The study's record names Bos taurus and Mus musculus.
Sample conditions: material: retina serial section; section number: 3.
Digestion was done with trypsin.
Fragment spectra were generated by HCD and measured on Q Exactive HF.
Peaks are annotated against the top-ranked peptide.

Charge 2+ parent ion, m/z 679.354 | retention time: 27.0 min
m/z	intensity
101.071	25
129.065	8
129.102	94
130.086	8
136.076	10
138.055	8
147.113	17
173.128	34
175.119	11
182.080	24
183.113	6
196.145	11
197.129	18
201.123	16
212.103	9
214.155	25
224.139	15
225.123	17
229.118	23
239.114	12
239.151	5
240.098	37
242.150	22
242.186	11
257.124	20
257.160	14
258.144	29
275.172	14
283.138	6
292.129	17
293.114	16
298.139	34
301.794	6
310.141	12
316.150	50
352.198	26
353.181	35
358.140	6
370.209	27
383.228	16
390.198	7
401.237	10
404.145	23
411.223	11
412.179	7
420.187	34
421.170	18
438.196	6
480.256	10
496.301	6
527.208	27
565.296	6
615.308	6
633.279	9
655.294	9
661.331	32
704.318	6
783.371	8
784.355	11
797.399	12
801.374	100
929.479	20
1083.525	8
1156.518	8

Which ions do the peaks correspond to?
y1 = 147.113; y2 = 275.172; y3 = 390.198; y5 = 633.279; y6 = 704.318; y7 = 801.374; y8 = 929.479; y10²⁺ = 565.296; b2 = 229.118; b3 = 316.150; b10 = 1083.525; y1-H2O = 129.102; y1-NH3 = 130.086; y2-H2O = 257.160; y2-NH3 = 258.144; y7-H2O = 783.371; y7-NH3 = 784.355; b3-H2O = 298.139; b4-H2O = 411.223; a2 = 201.123; int PAN = 283.138; int PANE = 412.179; int PANED = 527.208; immonium Q = 101.071

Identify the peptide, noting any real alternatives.
LDSLKPANEDQK - firm, 99%

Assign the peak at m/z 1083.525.
m/z 1083.525 represents b10, namely the first 10 residues (LDSLKPANED), charge 1+.

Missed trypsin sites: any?
None present.